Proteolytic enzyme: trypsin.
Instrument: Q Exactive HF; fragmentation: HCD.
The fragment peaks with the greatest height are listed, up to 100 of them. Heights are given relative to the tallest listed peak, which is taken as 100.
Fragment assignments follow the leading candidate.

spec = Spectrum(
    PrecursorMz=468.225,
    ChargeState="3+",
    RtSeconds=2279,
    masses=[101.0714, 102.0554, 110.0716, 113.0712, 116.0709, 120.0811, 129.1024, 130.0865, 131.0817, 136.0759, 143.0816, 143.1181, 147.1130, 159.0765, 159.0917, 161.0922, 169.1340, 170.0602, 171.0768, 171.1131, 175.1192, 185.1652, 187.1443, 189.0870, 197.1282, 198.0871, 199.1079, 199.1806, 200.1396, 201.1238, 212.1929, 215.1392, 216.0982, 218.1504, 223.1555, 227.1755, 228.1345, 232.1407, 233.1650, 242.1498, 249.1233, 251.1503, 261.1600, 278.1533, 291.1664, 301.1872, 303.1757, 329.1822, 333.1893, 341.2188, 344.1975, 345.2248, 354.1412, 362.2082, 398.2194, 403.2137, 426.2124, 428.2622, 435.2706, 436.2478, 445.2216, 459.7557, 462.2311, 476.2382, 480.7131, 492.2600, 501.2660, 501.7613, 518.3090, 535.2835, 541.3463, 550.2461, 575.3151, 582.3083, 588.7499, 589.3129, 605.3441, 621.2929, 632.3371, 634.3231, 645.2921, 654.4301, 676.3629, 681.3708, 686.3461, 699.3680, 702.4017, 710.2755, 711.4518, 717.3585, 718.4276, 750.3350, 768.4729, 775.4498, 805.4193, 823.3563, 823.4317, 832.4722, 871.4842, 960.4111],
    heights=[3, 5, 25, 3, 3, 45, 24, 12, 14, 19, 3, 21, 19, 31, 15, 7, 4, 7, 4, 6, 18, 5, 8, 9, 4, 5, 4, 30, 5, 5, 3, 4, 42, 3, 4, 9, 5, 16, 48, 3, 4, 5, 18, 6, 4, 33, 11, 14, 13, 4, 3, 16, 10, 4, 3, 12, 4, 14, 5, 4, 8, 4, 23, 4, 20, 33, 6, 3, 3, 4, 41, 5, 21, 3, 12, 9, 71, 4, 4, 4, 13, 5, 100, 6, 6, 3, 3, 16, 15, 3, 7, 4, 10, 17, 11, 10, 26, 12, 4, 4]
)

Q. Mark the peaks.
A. 199.1806 = a2, 110.0716 = immonium H, 129.1024 = y1-H2O, 480.7131 = y7 2+, 147.1130 = y1, 710.2755 = y5, 159.0917 = immonium W, 645.2921 = y10 2+, 333.1893 = y2, 130.0865 = y1-NH3, 588.7499 = y9 2+, 823.3563 = y6, 227.1755 = b2, 550.2461 = y4, 102.0554 = immonium E, 960.4111 = y7

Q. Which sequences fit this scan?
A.
1) ILSEHLC[+57.0215]GC[+57.0215]WK, probability 99%
Looks chimeric with: TGGIIM[+15.9949]LGR (2+), giving 159.0765 = b2, 175.1192 = y1, 216.0982 = b3, 232.1407 = y2, 329.1822 = b4, 345.2248 = y3, 492.2600 = y4, 605.3441 = y5, 718.4276 = y6, 775.4498 = y7, 832.4722 = y8